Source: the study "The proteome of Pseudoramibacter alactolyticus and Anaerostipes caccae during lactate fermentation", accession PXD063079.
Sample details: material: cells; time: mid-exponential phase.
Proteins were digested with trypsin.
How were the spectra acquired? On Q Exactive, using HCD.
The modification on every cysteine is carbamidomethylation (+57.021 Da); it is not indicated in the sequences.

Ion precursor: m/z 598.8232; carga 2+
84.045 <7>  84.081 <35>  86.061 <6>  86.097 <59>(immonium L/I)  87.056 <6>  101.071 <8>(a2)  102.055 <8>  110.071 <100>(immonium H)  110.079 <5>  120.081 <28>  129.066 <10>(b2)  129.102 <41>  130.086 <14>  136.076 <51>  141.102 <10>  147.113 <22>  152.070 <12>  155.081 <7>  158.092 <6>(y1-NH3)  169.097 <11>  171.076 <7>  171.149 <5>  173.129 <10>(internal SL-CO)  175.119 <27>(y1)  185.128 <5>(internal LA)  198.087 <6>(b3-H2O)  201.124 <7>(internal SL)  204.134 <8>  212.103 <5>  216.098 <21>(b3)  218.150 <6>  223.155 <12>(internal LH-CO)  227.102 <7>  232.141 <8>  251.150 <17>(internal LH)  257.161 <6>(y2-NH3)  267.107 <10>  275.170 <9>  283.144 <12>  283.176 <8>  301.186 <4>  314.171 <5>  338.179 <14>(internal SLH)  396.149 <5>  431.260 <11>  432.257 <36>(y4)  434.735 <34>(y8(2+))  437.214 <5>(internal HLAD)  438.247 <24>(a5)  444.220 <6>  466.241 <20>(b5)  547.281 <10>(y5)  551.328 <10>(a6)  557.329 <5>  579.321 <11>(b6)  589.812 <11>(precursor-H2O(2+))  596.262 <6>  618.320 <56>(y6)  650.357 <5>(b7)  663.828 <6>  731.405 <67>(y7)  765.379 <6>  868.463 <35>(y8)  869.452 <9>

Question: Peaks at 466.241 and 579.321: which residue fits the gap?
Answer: The residue matching the gap of 113.080 is leucine or isoleucine (L/I), residue mass 113.084.

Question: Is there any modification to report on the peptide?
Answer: Negative.

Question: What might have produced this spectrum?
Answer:
1. AGSLHLADASVR | very strong

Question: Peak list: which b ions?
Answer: b2, b3, b5, b6 and b7.

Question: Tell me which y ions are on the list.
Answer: y1, y4, y5, y6, y7 and y8.

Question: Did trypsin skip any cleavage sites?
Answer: None were missed.